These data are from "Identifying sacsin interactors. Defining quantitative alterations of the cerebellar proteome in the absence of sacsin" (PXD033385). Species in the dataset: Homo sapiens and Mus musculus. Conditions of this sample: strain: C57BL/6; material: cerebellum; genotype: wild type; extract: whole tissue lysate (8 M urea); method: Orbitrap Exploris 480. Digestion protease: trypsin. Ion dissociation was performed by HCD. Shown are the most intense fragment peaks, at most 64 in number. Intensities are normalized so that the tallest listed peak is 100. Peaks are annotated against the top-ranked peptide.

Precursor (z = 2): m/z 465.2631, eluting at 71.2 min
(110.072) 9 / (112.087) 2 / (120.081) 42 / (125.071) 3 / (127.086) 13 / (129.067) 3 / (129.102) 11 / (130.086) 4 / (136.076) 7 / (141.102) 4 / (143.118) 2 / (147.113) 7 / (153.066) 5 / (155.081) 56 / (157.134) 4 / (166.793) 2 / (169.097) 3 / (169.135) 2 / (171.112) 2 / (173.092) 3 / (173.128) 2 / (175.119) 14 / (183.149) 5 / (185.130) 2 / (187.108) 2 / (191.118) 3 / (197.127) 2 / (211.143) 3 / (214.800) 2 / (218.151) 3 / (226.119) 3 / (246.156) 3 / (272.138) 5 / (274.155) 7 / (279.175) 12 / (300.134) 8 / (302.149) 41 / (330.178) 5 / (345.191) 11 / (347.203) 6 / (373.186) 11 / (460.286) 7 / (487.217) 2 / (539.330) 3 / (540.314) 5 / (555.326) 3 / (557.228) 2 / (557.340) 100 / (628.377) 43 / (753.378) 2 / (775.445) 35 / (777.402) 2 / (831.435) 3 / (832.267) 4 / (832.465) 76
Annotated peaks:
mz,ion
175.12,y1 +R
246.16,y2 +A
347.20,y3 +T
460.29,y4 +L
557.34,y5 +P
279.18,y5^2+
628.38,y6 +A
775.45,y7 +F
832.47,y8 +G
155.08,b2 +PG
302.15,b3 +F
373.19,b4 +A
330.18,y3-NH3
539.33,y5-H2O
540.31,y5-NH3
127.09,a2
274.16,a3
345.19,a4
141.10,internal-AP-CO
169.10,internal-AP
173.09,internal-TA
183.15,internal-PL-CO
211.14,internal-PL
112.09,R-NH3 immonium
120.08,F immonium
Peptide matches: {"PGFAPLTAR": "99%"}
Chemical formula: C43H68N12O11 | Theoretical neutral mass: 928.5131 Da | Explained intensity: 82% | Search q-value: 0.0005 | Neutral mass: 928.512 Da | Peptide ends: one end was not made by the enzyme | Residues whose order the peaks leave open: none